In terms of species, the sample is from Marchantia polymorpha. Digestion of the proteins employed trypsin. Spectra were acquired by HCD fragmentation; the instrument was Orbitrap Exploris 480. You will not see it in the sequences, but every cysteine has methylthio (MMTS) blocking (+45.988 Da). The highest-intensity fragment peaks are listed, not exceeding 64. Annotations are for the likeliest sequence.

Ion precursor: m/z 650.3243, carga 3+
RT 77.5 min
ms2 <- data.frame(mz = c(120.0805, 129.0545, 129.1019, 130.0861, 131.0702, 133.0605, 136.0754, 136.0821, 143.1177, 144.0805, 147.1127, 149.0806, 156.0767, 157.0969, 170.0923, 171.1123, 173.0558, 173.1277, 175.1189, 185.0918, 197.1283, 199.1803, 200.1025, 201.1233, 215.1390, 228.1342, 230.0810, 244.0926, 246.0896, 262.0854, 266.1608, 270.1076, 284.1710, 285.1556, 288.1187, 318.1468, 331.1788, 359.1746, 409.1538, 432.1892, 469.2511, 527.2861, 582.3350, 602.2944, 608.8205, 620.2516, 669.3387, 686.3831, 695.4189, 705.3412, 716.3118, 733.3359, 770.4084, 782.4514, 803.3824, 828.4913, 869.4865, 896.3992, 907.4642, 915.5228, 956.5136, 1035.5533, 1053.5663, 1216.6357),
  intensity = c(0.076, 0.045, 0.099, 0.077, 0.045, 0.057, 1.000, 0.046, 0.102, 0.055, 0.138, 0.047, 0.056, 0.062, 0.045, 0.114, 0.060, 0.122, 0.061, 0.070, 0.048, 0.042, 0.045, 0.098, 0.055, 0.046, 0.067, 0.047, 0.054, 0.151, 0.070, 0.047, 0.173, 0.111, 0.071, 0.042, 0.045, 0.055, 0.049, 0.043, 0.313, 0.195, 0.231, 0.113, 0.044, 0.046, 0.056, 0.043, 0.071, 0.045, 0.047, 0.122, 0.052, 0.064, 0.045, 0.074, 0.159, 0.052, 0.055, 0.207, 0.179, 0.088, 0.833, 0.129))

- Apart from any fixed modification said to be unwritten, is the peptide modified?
  Yes, this peptide has oxidation on M3.

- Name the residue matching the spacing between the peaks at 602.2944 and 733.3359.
  The observed gap, 131.0415, agrees with the residue mass of methionine (M), 131.0405.

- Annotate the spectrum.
  136.0754: Y immonium, 1053.5663: y10, 469.2511: y4, 582.3350: y5, 527.2861: y10²⁺, 956.5136: y9, 284.1710: y2, 869.4865: y8, 262.0854: int GM(ox)G, 147.1127: y1, 1216.6357: y11, 173.1277: int SL-CO, 733.3359: b7, 171.1123: b2, 602.2944: b6, 285.1556: int GIN, 143.1177: a2, 129.1019: y1-H2O, 201.1233: int SL, 1035.5533: y10-H2O, 130.0861: y1-NH3, 695.4189: y6, 185.0918: int PS, 266.1608: y2-H2O, 782.4514: y7, 157.0969: int PS-CO, 669.3387: b7-CH4SO, 359.1746: int INM, 246.0896: int NM, 896.3992: b8, 409.1538: int NMY, 716.3118: b7-NH3, 228.1342: int IN, 705.3412: a7, 608.8205: y11²⁺, 432.1892: int M(ox)GIN, 318.1468: b3

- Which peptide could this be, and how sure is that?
  #1 LGM(ox)GINMYPSSSLLGQHK - good, 85%
#2 LGMGINM(ox)YPSSSLLGQHK - speculative, 10%
The peaks do not settle the modification site.

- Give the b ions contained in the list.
  b2, b3, b6, b7 and b8.

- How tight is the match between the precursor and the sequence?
  m/z (calc) = 650.3255; error = -1.8 ppm.

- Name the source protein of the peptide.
  Plasma membrane ATPase (AXG93_1731s1010, A0A176VW81), residues 695 to 712 (not unique: other genes encoding it, 1).